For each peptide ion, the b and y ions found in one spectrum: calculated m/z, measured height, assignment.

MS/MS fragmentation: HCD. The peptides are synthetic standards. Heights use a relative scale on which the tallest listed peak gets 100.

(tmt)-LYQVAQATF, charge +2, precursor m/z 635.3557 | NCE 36
(166.086,18) y1 | (267.134,15) y2 | (343.254,15) b1 | (506.318,21) b2 |
(634.376,100) b3 | (733.445,80) b4 | (804.482,67) b5 | (932.540,29) b6 |
(1003.577,9) b7

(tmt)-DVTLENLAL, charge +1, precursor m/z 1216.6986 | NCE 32
(345.197,53) b1 | (444.266,49) b2 | (545.313,86) b3 | (658.397,55) b4 |
(787.440,92) b5 | (901.483,100) b6 | (1014.567,42) b7 | (1085.604,19) b8

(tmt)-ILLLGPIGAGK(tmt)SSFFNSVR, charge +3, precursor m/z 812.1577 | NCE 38
(175.119,47) y1 | (274.187,6) y2 | (343.254,96) b1 | (361.219,10) y3 |
(456.338,100) b2 | (475.262,4) y4 | (569.422,99) b3 | (622.331,5) y5 |
(650.864,5) y9++ | (679.375,11) y10++ | (682.506,56) b4 | (714.893,11) y11++ |
(739.528,58) b5 | (743.404,26) y12++ | (746.505,11) b11++ | (769.399,6) y6 |
(790.021,5) b12++ | (799.946,4) y13++ | (833.537,7) b13++ | (848.473,40) y14++ |
(856.431,8) y7 | (876.983,84) y15++ | (907.071,7) b14++ | (933.525,47) y16++ |
(943.463,13) y8 | (949.665,7) b7 | (980.605,3) b15++ | (990.067,33) y17++ |
(1006.686,3) b8 | (1037.627,7) b16++ | (1046.609,42) y18++ | (1077.723,3) b9 |
(1081.143,6) b17++ | (1130.677,6) b18++ | (1357.743,5) y10 | (1428.780,2) y11 |
(1485.801,7) y12 | (1598.885,3) y13 | (1752.959,4) y15